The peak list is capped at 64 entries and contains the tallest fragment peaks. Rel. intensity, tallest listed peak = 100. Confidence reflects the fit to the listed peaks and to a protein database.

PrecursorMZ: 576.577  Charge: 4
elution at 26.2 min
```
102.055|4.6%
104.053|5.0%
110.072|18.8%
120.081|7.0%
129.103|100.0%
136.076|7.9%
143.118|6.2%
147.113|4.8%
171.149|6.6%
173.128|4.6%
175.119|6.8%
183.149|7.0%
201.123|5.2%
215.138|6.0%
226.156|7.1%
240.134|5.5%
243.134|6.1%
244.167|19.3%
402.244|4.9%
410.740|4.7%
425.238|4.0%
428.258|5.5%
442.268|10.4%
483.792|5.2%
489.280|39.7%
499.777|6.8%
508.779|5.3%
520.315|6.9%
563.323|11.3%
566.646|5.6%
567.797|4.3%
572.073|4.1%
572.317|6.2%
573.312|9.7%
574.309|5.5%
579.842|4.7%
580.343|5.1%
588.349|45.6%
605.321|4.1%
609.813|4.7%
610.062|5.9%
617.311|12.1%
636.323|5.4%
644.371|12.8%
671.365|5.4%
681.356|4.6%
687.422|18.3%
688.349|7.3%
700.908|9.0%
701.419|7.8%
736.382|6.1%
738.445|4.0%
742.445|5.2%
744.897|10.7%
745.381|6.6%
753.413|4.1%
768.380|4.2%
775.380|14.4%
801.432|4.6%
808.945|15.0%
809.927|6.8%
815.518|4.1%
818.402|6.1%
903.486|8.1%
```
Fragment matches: y1 175.119, y3 402.244, y4 489.280, y5 588.349, y6 687.422, y7 815.518, y10++ 579.842, y11++ 644.371, y12++ 700.908, b5 617.311, b6 688.349, b7 775.380, b8 903.486, b9++ 508.779, b10++ 573.312, b13++ 744.897, b14++ 808.945, b4-NH3++ 243.134, b9-H2O++ 499.777, b12-H2O++ 671.365, b13-NH3++ 736.382, precursor-H2O++++ 572.073, precursor-NH3++++ 572.317, int(SI-CO) 173.128, int(SI) 201.123, int(LT) 215.138, E immonium 102.055, M immonium 104.053, y10++ iso1 580.343
Candidates: {"MTRIDASKLELTEKVVSINR": "99%"}
Elemental formula: C98H175N29O32S
Calculated monoisotopic mass: 2302.2679 Da
Bonds covered: 12 of 19
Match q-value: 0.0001
Protein match: Small ribosomal subunit protein uS5 (rpsE, A0A1M6G9G6)
Position in protein: 1-20

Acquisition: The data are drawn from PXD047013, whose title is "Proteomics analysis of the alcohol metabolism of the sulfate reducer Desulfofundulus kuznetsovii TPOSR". Derived from Desulfofundulus sp. TPOSR. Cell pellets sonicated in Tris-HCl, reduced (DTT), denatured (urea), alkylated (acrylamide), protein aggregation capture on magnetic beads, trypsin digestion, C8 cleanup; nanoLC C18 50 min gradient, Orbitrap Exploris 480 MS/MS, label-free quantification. Recorded for this sample: strain: TPOSR (DSM 110707); genome: GCF_011393055.1; material: cells; treatment: lactate (20 mM) as electron donor; time: mid-exponential phase. Proteolysis: trypsin. Fragmentation: HCD; instrument: Orbitrap Exploris 480.